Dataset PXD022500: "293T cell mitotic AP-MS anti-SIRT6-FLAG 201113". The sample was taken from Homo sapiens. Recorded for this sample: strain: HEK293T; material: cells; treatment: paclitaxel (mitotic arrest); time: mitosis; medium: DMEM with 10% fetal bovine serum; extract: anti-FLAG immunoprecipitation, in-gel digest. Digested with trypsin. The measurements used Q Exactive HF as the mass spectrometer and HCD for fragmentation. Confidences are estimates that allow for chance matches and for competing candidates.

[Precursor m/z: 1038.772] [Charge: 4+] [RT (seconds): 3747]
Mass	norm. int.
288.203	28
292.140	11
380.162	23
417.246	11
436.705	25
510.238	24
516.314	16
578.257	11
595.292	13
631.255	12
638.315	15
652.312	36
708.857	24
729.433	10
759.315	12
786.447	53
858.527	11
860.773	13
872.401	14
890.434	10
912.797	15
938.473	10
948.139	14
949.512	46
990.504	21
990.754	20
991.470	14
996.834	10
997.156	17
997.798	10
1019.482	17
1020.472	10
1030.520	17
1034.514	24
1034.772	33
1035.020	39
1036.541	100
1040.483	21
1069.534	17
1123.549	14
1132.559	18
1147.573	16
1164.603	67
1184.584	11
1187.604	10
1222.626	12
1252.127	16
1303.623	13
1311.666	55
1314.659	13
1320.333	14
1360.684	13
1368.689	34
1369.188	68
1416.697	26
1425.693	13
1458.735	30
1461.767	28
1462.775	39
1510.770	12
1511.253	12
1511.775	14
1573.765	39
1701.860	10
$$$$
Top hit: H(cam)PDSHQLFIGNLPHEVDKSELKDFFQSYGNVVELR
Match probability: 0.55
Runners-up: HPDSH(cam)QLFIGNLPHEVDKSELKDFFQSYGNVVELR, 0.05; (cam)-HPDSHQLFIGNLPHEVDKSELKDFFQSYGNVVELR, 0.05
Observed mass: 4151.059 Da
Peak assignments for the first candidate: 288.203 -> y2, 417.246 -> y3, 516.314 -> y4, 729.433 -> y6, 786.447 -> y7, 949.512 -> y8, 1036.541 -> y9, 1164.603 -> y10, 1311.666 -> y11, 1458.735 -> y12, 1573.765 -> y13, 1701.860 -> y14, 1368.689 -> y23++, 912.797 -> y23+++, 1510.770 -> y26++, 292.140 -> b2, 631.255 -> b5, 759.315 -> b6, 380.162 -> b6++, 872.401 -> b7, 436.705 -> b7++, 1019.482 -> b8, 510.238 -> b8++, 1132.559 -> b9, 595.292 -> b10++, 1303.623 -> b11, 652.312 -> b11++, 1416.697 -> b12, 708.857 -> b12++, 890.434 -> b15++, 996.834 -> b25+++, 1147.573 -> y10-NH3, 991.470 -> a8, 1034.514 -> precursor-NH3++++, 578.257 -> int PHEVD, 1034.772 -> precursor-NH3++++ M+1, 1035.020 -> precursor-NH3++++ M+2, 1369.188 -> y23++ M+1